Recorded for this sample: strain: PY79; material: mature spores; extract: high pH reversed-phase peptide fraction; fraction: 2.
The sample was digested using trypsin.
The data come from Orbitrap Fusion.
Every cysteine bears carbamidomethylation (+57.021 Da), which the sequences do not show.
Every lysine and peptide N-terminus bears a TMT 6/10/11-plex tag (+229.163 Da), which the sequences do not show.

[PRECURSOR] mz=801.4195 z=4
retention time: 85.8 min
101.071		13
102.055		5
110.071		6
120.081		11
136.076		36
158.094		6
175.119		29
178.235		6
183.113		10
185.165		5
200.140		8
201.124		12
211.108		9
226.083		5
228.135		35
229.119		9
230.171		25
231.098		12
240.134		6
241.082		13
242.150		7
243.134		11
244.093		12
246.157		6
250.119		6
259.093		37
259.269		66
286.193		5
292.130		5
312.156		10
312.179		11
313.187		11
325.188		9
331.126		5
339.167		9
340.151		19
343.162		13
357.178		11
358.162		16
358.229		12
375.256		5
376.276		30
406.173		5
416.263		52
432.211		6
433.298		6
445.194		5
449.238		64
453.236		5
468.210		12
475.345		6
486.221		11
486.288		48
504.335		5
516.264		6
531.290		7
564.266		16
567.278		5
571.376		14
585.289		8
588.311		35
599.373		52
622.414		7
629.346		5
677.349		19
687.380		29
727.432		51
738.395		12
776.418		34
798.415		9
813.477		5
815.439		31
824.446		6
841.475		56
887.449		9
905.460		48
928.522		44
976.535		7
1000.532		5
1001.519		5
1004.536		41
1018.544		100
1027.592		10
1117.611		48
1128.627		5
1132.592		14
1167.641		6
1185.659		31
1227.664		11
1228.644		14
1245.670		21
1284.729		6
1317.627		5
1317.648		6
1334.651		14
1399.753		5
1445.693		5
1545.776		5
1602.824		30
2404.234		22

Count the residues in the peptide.
Residues: 27.

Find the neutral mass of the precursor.
The calculation (m/z − 1.00728) × 4 returns 3201.649 Da.

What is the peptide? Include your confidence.
1. QQIQNYQSDIEVQDVGTVIQVGDGIAR, 99%

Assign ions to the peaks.
imm. Q at 101.071, imm. E at 102.055, imm. Y at 136.076, y1-NH3 at 158.094, y1 at 175.119, tag ion at 230.171, int GIA at 242.150, y2 at 246.157, int QSD at 331.126, int EVQ-H2O at 339.167, int DIE-H2O at 340.151, int VQD at 343.162, int EVQ at 357.178, int DIE at 358.162, b1 at 358.229, int QNY at 406.173, y4 at 416.263, int SDIE at 445.194, b2 at 486.288, y5 at 531.290, a3 at 571.376, y6 at 588.311, b3 at 599.373, y7 at 687.380, b4 at 727.432, y8-NH3 at 798.415, a5 at 813.477, y8 at 815.439, b5-NH3 at 824.446, b5 at 841.475, y9 at 928.522, b6 at 1004.536, y10 at 1027.592, b7 at 1132.592, y12-H2O at 1167.641, y12 at 1185.659, y13 at 1284.729, b9-NH3 at 1317.627, b9 at 1334.651, y14 at 1399.753

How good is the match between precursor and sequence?
The calculated m/z comes out at 801.4190, for an error of +0.6 ppm.

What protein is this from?
ATP synthase subunit alpha (atpA, P37808), residues 14 to 40.

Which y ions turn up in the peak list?
y1, y2, y4, y5, y6, y7, y8, y9, y10, y12, y13 and y14.